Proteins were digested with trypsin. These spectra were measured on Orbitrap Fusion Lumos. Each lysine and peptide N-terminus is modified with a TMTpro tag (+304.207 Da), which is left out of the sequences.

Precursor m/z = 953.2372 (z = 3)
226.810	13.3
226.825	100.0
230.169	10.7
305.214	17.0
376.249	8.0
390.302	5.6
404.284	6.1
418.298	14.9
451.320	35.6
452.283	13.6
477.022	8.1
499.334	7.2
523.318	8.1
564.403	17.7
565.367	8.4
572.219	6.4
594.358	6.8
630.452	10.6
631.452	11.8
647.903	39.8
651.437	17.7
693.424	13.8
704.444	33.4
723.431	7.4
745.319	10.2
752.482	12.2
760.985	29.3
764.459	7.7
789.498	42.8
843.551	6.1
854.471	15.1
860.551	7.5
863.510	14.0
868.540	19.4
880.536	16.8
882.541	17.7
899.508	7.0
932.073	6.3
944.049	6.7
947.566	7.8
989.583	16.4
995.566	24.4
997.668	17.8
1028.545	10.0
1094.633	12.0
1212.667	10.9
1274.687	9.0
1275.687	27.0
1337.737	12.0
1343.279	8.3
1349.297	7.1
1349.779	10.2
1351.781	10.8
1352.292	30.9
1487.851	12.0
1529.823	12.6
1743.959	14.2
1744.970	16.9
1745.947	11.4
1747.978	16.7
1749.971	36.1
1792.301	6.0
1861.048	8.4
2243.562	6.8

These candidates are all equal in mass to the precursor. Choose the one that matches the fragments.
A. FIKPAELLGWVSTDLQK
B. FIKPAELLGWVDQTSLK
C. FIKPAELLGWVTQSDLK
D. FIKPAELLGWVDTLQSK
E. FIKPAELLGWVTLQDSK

Answer: B (FIKPAELLGWVDQTSLK). Match counts for b and y ions: 15 for A, 20 for B, 16 for C, 17 for D and 15 for E.

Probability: 99%
Fragment annotation: [(305.214, "tag ion"), (451.320, "y(1)"), (452.283, "b(1)"), (499.334, "b(3)²⁺"), (564.403, "y(2)"), (565.367, "b(2)"), (647.903, "b(6)²⁺"), (651.437, "y(3)"), (704.444, "b(7)²⁺"), (752.482, "y(4)"), (760.985, "b(8)²⁺"), (789.498, "b(9)²⁺"), (863.510, "y(5)-NH3"), (880.536, "y(5)"), (882.541, "b(10)²⁺"), (932.073, "b(11)²⁺"), (947.566, "p-NH3³⁺"), (989.583, "b(12)²⁺"), (995.566, "y(6)"), (997.668, "b(3)"), (1094.633, "y(7)"), (1337.737, "y(9)"), (1861.048, "y(14)")]